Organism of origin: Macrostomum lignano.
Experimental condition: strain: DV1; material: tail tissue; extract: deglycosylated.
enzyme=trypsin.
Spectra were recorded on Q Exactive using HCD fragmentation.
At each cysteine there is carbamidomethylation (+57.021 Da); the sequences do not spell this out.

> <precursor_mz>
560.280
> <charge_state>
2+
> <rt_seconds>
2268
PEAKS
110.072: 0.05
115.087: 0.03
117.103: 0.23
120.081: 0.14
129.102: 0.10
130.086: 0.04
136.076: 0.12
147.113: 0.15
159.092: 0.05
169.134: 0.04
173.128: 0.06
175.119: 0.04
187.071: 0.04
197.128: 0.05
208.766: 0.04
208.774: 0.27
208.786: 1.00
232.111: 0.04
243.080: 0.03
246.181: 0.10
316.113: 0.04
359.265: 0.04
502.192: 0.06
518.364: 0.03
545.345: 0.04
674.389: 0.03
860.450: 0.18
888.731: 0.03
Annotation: y1 +K at 147.113; y2 +V at 246.181; y3 +I at 359.265; y4 +W at 545.345; y5 +E at 674.389; y7 +GE at 860.450; y1-H2O at 129.102; y1-NH3 at 130.086; a2 at 232.111; int(GEE) at 316.113; int(GEEW) at 502.192; Imm-W at 159.092
Candidate: VCGEEWIVK
Certainty: high, 99%
Elemental formula: C50H78N12O15S
Calculated mass: 1118.5430 Da
Matched intensity: 29%
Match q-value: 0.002
Precursor neutral mass: 1118.545 Da
Order taken from the database: V1-C2, G3-E4